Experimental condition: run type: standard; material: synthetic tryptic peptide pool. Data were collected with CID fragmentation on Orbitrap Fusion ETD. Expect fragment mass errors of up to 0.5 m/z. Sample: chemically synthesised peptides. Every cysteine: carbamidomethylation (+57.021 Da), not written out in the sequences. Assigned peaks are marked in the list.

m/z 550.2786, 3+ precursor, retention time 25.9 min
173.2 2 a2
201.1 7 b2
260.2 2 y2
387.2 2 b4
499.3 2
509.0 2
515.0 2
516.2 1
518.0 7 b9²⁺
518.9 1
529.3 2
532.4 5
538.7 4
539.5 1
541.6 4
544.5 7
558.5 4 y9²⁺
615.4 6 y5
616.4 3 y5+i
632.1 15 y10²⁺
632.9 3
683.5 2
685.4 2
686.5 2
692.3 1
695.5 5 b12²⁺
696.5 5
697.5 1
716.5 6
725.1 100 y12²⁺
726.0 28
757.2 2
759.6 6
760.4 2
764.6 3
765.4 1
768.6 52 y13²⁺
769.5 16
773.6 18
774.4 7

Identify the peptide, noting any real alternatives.
LSGEFSRQEPEELK
Posterior probability: 99%
Runners-up: none

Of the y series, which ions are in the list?
y2, y5, y9, y10, y12 and y13.